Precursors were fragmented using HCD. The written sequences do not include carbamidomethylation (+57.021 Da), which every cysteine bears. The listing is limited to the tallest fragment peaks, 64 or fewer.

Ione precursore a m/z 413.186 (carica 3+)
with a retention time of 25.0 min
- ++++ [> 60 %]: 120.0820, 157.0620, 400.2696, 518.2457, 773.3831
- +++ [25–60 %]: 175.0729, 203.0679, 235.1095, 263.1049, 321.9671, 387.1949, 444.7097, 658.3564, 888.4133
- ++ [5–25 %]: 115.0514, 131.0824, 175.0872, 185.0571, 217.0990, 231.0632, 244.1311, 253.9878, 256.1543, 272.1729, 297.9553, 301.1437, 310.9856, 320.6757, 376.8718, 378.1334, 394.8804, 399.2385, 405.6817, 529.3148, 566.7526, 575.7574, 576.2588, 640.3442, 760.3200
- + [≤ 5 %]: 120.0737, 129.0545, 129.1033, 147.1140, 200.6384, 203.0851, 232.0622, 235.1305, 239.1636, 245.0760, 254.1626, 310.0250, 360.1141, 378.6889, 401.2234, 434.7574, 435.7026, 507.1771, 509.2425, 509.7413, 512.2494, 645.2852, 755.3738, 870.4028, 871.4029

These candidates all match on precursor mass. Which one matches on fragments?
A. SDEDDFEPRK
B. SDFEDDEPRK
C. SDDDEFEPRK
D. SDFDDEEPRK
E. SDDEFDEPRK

(D)
Series b and y, matched ions: 7 for A, 9 for B, 7 for C, 12 for D and 7 for E.

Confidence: 99%
Interpreted peaks:
| m/z | ion |
|---|---|
| 147.1140 | y1 |
| 400.2696 | y3 |
| 200.6384 | y3^2 |
| 529.3148 | y4 |
| 658.3564 | y5 |
| 773.3831 | y6 |
| 387.1949 | y6^2 |
| 888.4133 | y7 |
| 444.7097 | y7^2 |
| 518.2457 | y8^2 |
| 575.7574 | y9^2 |
| 203.0679 | b2 |
| 129.1033 | y1-18 |
| 256.1543 | y4-18^2 |
| 640.3442 | y5-18 |
| 320.6757 | y5-18^2 |
| 755.3738 | y6-18 |
| 870.4028 | y7-18 |
| 435.7026 | y7-18^2 |
| 509.2425 | y8-18^2 |
| 566.7526 | y9-18^2 |
| 185.0571 | b2-18 |
| 175.0729 | a2 |
| 231.0632 | int DD |
| 235.1095 | int DF-28 |
| 254.1626 | int PR |
| 263.1049 | int DF |
| 378.1334 | int DFD |
| 507.1771 | int FDDE |
| 512.2494 | int EEPR |
| 120.0820 | F immonium |
| 509.7413 | y8-18^2 iso1 |
| 576.2588 | y9^2 iso1 |